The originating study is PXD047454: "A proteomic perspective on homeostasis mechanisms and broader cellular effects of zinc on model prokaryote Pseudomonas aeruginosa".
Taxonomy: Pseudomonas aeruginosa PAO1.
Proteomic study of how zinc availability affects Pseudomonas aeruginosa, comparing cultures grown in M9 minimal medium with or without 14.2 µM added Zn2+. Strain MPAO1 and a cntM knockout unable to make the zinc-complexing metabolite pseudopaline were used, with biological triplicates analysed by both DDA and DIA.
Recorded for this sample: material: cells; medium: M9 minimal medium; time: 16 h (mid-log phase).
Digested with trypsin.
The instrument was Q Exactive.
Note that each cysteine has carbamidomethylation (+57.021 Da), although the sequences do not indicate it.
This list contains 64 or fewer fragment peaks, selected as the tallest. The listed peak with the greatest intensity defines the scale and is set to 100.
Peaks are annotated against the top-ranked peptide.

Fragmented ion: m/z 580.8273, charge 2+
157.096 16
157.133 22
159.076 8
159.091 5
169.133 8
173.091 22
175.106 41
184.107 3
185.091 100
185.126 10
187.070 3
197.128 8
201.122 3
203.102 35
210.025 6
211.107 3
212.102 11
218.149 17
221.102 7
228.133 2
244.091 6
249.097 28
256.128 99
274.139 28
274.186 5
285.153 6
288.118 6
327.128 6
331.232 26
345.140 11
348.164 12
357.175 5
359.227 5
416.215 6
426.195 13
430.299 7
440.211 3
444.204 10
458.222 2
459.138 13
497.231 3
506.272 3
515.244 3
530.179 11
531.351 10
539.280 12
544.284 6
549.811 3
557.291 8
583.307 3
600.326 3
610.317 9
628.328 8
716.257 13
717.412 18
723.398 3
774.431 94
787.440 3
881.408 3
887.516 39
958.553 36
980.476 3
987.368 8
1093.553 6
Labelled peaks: 218.149 y2, 331.232 y3, 430.299 y4, 531.351 y5, 717.412 y7, 774.431 y8, 887.516 y9, 958.553 y10, 203.102 b2, 274.139 b3, 201.122 y2-NH3, 185.091 b2-H2O, 256.128 b3-H2O, 175.106 a2, 157.133 AL-CO internal, 159.076 GE-CO internal, 173.091 TA internal, 185.126 AL internal, 187.070 GE internal, 228.133 LGG internal, 244.091 GGE internal, 288.118 GET internal, 345.140 GGET internal, 357.175 LGGE internal
Putative IDs: {"TTALGGETVLAK": "almost certain"}
Modified residues: none; Share of listed intensity explained: 70%; Bonds covered: 8 of 11; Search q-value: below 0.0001; Source protein: P-type Cu(2+) transporter (PA3920, Q9HX93); Species: Pseudomonas aeruginosa; Measured neutral mass: 1159.640 Da; Residues whose order the peaks leave open: G6-E7, A11-K12